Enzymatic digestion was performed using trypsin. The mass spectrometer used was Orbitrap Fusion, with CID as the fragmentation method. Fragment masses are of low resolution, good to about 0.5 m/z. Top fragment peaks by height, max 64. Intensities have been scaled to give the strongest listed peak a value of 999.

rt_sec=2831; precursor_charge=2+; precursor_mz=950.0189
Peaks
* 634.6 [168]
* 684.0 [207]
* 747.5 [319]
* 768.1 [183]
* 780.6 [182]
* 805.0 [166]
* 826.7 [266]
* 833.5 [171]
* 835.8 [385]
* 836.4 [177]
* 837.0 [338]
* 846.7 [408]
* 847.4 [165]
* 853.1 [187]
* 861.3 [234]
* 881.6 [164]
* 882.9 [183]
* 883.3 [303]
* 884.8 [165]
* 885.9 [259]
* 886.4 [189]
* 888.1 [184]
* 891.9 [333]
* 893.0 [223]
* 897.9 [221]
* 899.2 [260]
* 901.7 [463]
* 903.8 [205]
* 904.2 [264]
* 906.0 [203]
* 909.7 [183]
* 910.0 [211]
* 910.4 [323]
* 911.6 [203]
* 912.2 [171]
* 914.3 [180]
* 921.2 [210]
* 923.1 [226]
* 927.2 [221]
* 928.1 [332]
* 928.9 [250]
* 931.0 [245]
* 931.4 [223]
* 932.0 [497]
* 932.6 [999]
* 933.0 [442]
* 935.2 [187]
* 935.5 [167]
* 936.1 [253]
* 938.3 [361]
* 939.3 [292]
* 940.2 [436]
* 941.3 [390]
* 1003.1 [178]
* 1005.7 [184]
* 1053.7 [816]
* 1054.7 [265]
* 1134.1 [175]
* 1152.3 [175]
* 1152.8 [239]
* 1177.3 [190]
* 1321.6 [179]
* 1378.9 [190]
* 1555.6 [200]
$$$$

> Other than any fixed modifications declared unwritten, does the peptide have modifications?
No, there is none to report.

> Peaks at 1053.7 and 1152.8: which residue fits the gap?
Spacing 99.1 -> valine (V), residue mass 99.1.

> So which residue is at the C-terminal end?
Arginine, R.

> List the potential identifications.
LNHGVLLVGYGAAGYAPAR
Confidence in the match: 0.99
Runners-up: none found

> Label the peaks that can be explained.
y9 833.5, y11 1053.7, y12 1152.8, y14 1378.9, y16(2+) 768.1, b7 747.5, b8 846.7, b9 903.8, y6 or b6 634.6, y11 13C 1054.7

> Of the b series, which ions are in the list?
b7, b8 and b9.